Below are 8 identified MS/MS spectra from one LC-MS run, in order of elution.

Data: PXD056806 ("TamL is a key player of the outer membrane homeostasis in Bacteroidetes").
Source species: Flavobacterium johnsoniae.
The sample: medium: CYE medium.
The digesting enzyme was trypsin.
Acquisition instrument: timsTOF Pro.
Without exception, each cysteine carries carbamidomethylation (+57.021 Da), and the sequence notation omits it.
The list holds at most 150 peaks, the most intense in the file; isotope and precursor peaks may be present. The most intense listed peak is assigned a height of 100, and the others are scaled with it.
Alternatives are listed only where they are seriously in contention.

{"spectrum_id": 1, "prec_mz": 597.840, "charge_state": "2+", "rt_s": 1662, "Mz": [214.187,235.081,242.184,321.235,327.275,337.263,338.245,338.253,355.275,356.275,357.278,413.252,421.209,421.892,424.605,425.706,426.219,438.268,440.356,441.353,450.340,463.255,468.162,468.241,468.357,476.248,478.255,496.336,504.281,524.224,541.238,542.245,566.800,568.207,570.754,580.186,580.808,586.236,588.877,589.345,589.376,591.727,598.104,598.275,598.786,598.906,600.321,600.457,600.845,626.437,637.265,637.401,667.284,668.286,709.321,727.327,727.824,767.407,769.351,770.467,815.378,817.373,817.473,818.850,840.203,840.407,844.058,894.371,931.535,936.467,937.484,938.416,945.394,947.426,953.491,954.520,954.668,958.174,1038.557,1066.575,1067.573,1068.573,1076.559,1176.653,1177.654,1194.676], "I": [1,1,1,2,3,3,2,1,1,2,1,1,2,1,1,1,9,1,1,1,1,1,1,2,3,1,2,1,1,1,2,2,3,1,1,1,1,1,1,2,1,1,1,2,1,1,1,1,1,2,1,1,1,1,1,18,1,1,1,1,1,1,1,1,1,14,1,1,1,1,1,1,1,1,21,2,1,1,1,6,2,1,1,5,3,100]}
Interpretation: KIIIWDHNR (confidence 99%)
Fragment matches: a2 at 214.187 | b2 at 242.184 | a3 at 327.275 | b3-H2O at 337.263 | b3-NH3 at 338.245 | b3 at 355.275 | int(IIW) at 413.252 | y3 at 426.219 | a4 at 440.356 | b4-H2O at 450.340 | y7-H2O(2+) at 468.241 | b4 at 468.357 | y4-NH3 at 524.224 | y4 at 541.238 | b5-NH3 at 637.401 | y5-H2O at 709.321 | y5 at 727.327 | y6 at 840.407 | y7-NH3 at 936.467 | y7 at 953.491 | y8 at 1066.575 | y8 M+1 at 1067.573 | y8 M+2 at 1068.573 | p at 1194.676

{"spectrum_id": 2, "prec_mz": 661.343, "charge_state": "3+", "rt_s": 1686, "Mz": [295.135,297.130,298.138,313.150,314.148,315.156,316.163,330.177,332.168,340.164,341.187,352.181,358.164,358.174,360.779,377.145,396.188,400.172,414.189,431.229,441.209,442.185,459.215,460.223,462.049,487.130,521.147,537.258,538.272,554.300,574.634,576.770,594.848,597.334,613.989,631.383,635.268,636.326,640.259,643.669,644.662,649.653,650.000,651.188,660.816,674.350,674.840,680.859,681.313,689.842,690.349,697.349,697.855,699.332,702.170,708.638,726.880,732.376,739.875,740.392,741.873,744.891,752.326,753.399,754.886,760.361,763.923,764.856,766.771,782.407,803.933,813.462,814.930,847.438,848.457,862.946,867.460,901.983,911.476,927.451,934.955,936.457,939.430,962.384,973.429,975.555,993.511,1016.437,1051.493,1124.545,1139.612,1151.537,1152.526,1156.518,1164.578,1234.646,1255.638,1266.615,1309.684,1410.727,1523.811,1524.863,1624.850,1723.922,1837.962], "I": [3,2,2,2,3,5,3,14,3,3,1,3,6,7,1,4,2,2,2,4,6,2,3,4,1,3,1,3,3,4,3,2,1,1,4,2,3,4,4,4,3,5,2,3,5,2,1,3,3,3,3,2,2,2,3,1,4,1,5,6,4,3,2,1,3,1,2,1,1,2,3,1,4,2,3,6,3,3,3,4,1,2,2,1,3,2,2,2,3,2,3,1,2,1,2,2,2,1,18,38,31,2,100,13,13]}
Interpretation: GSNVTITGNYKDTENKLK (confidence 99%)
Fragment matches: a4 at 330.177 | b4-H2O at 340.164 | b4 at 358.174 | a5 at 431.229 | b5-H2O at 441.209 | b5-NH3 at 442.185 | b5 at 459.215 | b6-H2O at 554.300 | y5 at 631.383 | y12-NH3(2+) at 697.349 | y12-NH3(2+) M+1 at 697.855 | y13-H2O(2+) at 753.399 | y14-H2O(2+) at 803.933 | y7 at 847.438 | y8 at 975.555 | y10-H2O at 1234.646 | y11 at 1309.684 | y12 at 1410.727 | y13 at 1523.811 | y14 at 1624.850 | y15 at 1723.922 | y16 at 1837.962

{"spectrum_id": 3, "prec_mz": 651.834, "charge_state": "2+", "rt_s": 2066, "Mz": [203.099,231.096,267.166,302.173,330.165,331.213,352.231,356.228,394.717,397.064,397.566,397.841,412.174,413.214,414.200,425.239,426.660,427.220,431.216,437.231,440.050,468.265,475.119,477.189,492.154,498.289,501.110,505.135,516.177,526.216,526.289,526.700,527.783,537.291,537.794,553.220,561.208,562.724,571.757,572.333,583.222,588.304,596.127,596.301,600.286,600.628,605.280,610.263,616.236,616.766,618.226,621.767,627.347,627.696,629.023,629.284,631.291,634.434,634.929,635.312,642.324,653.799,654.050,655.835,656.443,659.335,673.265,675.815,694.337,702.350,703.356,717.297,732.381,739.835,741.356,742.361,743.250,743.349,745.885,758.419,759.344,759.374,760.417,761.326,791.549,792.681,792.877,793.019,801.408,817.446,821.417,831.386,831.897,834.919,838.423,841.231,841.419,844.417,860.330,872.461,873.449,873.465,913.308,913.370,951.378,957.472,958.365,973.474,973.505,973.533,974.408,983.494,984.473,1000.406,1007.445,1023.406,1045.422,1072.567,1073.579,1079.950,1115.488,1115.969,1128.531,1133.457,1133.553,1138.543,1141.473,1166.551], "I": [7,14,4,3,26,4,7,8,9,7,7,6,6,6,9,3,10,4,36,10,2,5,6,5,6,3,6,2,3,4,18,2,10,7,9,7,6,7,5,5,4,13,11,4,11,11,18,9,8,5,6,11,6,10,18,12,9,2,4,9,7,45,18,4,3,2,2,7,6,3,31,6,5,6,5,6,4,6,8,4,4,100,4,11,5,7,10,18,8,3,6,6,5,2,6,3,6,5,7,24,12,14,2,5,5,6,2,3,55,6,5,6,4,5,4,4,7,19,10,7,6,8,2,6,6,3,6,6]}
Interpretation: TEVTIGNQIGDR (confidence 90%)
Fragment matches: a2 at 203.099 | b2 at 231.096 | a3 at 302.173 | b3 at 330.165 | int(IGNQ) at 413.214 | int(QIGD) at 414.200 | b4 at 431.216 | b5-H2O at 526.289 | y10-H2O(2+) at 527.783 | y5 at 588.304 | y6 at 702.350 | y7-H2O at 741.356 | y7-NH3 at 742.361 | y7 at 759.374 | y8 at 872.461 | y8 M+1 at 873.465 | y9 at 973.505 | y10 at 1072.567 | y10 M+1 at 1073.579 | b11 at 1128.531

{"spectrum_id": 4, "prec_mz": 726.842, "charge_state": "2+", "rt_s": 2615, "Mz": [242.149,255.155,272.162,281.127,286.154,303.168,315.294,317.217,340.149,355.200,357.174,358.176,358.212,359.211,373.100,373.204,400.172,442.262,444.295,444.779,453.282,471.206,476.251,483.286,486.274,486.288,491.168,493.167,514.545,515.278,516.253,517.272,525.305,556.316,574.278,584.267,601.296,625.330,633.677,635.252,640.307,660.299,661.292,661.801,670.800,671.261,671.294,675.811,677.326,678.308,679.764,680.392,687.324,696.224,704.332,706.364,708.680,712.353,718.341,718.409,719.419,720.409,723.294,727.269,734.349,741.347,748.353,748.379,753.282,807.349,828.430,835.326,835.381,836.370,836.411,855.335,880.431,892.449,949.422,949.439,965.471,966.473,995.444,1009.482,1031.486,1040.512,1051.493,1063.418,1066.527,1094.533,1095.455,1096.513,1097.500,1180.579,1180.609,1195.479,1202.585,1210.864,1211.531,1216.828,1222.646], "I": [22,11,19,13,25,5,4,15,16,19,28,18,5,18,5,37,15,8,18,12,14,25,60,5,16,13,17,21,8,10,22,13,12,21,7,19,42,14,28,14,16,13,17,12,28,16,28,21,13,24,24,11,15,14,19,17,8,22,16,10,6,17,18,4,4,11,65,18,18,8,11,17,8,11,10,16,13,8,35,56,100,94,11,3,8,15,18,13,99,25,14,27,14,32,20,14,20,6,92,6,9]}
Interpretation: LQDFNSFENPNK (confidence 99%)
Fragment matches: b2 at 242.149 | b3-NH3 at 340.149 | b3 at 357.174 | y3 at 358.212 | y5-NH3 at 584.267 | y5 at 601.296 | y11-H2O(2+) at 661.292 | p-NH3(2+) at 718.341 | y6 at 748.353 | y7 at 835.381 | y8 at 949.439 | b9 at 1095.455 | y9 at 1096.513 | y10 at 1211.531
Likely also present: IASITSCSNVTGIK (2+), giving b3 at 272.162 | y3 at 317.217 | b5 at 486.288 | y7 at 718.409 | y9 at 965.471

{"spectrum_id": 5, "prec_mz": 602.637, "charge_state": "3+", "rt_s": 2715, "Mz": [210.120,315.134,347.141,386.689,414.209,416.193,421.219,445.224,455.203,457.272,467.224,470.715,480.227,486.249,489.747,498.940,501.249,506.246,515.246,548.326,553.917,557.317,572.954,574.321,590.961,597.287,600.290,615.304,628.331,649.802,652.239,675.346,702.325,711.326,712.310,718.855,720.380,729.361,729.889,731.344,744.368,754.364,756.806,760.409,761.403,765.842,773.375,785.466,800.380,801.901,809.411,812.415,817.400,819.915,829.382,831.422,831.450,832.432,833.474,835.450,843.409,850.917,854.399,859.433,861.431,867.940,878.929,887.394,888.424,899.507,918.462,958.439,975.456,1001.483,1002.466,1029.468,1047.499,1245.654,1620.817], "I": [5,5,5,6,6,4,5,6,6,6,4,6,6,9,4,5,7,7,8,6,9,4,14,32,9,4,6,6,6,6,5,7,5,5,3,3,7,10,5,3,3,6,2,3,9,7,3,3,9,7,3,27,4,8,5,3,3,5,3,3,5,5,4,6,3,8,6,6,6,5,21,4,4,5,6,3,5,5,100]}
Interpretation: ANYGRPGTASAWENAIK (confidence 90%)
Fragment matches: int(ASAW) at 416.193 | y9-H2O(2+) at 486.249 | b11-NH3(2+) at 515.246 | y5 at 574.321 | y14-H2O(2+) at 720.380 | y6 at 760.409 | b8-NH3 at 800.380 | y15-H2O(2+) at 801.901 | b8 at 817.400 | y7 at 831.450 | y16-NH3(2+) at 859.433 | y16(2+) at 867.940 | b9 at 888.424 | y8 at 918.462 | b10-NH3 at 958.439 | b10 at 975.456 | b11-NH3 at 1029.468 | y15 at 1620.817

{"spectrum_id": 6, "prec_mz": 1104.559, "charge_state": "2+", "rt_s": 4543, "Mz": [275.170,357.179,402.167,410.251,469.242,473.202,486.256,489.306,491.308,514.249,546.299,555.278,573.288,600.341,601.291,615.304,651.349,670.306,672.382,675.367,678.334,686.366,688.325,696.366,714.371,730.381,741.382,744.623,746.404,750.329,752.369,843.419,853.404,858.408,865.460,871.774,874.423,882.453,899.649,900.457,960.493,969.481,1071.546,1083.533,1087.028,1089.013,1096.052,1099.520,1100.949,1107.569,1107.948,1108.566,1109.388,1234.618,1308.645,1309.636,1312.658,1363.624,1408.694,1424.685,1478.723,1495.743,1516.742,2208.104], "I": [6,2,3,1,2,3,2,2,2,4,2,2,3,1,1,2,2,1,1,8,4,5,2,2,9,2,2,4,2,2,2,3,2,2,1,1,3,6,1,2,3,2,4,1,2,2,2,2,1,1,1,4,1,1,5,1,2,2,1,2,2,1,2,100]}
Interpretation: LDDGLSLSVSNFDVAGETLQK (confidence 99%)
Fragment matches: y2 at 275.170 | int(VAGE) at 357.179 | a5 at 486.256 | y4 at 489.306 | b5 at 514.249 | a6 at 573.288 | y5-H2O at 600.341 | b6 at 601.291 | y6 at 675.367 | a7 at 686.366 | b7-H2O at 696.366 | b7 at 714.371 | y7 at 746.404 | b9-H2O at 882.453 | b9 at 900.457 | y9 at 960.493 | b10-H2O at 969.481 | b11-H2O at 1083.533 | p-NH3(2+) at 1096.052 | y10 at 1107.569 | y12 at 1308.645 | b13 at 1363.624 | b15-NH3 at 1516.742 | p at 2208.104

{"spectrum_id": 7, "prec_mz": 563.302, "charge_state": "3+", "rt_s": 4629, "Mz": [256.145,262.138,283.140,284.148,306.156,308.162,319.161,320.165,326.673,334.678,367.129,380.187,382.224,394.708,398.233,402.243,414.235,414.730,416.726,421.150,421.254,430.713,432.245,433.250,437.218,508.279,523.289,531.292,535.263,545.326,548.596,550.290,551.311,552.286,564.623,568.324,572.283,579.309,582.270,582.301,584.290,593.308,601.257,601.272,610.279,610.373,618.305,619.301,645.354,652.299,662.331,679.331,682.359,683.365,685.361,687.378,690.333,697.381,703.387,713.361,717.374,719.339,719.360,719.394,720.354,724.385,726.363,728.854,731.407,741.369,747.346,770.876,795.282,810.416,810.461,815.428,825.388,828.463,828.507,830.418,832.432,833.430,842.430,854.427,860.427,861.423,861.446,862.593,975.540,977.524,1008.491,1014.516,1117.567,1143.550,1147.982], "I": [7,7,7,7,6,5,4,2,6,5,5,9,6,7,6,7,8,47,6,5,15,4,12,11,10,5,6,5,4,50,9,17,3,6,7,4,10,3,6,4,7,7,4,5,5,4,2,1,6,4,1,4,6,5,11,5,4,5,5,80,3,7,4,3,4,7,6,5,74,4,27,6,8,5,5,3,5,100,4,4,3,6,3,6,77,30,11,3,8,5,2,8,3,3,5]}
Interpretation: IGHLEYFPWILGDK (confidence 99%)
Fragment matches: y2 at 262.138 | y3 at 319.161 | y4-H2O at 414.235 | y7(2+) at 414.730 | b4 at 421.254 | b7(2+) at 430.713 | y4 at 432.245 | y5 at 545.326 | b5 at 550.290 | b9(2+) at 572.283 | y11-NH3(2+) at 682.359 | b11(2+) at 685.361 | b6 at 713.361 | y6 at 731.407 | y7-H2O at 810.461 | y7 at 828.463 | a7 at 832.432 | b7-H2O at 842.430 | b7 at 860.427 | b7 M+1 at 861.423 | y8 at 975.540 | b9 at 1143.550

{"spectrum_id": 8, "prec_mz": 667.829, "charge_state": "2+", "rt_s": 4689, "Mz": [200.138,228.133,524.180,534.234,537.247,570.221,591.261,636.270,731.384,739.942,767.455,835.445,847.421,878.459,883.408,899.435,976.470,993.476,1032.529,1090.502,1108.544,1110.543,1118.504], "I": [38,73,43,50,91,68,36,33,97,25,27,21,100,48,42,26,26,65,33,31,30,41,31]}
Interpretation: NLNFDYFFVR (confidence 90%)
Fragment matches: a2 at 200.138 | b2 at 228.133 | y5 at 731.384 | y7-NH3 at 976.470 | y7 at 993.476 | y8-NH3 at 1090.502